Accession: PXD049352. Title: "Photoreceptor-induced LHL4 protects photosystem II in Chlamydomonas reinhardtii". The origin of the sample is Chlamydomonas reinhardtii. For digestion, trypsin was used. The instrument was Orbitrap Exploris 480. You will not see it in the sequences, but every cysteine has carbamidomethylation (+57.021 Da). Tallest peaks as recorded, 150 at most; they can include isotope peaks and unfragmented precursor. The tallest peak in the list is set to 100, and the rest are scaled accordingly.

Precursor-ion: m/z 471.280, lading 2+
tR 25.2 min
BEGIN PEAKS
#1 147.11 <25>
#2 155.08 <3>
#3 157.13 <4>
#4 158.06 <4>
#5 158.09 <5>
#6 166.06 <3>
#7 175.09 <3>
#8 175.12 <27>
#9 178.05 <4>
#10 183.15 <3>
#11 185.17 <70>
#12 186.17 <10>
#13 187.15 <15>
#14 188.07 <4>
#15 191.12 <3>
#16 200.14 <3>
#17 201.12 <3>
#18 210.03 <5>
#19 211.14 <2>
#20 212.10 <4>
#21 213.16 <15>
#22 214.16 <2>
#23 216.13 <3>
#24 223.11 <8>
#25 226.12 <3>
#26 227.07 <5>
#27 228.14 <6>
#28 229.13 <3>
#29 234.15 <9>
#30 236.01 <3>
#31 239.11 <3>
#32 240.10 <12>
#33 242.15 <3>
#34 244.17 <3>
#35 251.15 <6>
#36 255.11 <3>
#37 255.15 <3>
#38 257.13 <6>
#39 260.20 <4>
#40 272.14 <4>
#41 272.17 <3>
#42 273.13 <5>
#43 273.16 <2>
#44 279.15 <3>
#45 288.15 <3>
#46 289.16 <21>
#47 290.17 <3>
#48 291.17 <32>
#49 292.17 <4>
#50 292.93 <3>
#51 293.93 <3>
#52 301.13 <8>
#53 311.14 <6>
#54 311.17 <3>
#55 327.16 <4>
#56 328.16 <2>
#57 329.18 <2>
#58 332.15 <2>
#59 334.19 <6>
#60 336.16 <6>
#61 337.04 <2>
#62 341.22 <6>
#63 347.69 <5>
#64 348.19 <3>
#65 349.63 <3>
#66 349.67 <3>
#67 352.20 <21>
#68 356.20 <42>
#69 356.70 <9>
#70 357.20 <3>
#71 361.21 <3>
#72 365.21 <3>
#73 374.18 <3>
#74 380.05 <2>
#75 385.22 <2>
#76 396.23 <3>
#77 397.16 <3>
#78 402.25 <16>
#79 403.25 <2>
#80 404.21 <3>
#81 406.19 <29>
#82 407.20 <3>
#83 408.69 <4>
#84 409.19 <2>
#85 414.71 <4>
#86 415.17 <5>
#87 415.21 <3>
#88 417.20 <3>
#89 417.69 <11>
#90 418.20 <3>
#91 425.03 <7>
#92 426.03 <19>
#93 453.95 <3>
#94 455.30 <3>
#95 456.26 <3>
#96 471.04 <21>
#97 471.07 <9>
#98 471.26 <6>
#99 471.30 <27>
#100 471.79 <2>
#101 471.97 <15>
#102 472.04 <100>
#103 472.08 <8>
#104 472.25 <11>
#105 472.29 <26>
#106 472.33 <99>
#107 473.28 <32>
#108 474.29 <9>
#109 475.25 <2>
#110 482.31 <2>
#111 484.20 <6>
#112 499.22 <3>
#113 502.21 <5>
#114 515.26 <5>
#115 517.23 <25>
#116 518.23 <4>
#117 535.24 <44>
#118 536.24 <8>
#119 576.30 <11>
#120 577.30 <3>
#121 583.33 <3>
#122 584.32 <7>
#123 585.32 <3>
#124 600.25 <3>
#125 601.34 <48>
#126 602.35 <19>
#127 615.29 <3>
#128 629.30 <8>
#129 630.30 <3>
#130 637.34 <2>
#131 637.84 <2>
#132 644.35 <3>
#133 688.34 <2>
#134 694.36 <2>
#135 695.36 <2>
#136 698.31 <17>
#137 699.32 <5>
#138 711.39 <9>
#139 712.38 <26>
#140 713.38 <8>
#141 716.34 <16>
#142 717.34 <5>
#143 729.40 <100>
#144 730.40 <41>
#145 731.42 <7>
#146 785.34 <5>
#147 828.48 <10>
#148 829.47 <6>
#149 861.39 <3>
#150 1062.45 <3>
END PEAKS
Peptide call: LVQQAINR
Confidence: 99%
Chemical formula: C40H72N14O12 | Calculated monoisotopic mass: 940.5454 Da | Cleavages seen: 7 of 7 | Organism: Chlamydomonas reinhardtii | Measured neutral mass: 940.545 Da | Order not shown by the fragments: none
Assignments: 729.40 [y6]; 185.17 [a2]; 601.34 [y5]; 730.40 [y6 13C]; 473.28 [y4]; 175.12 [y1]; 712.38 [y6-NH3]; 289.16 [y2]; 602.35 [y5 13C]; 402.25 [y3]; 213.16 [b2]; 828.48 [y7]; 186.17 [a2 13C]; 474.29 [y4 13C]; 713.38 [y6-NH3 13C]; 584.32 [y5-NH3]; 341.22 [b3]; 158.09 [y1-NH3]; 272.14 [y2-NH3]; 456.26 [y4-NH3]; 290.17 [y2 13C]; 365.21 [y6++]; 385.22 [y3-NH3]; 328.16 [int(QQA)]; 214.16 [b2 13C]; 403.25 [y3 13C]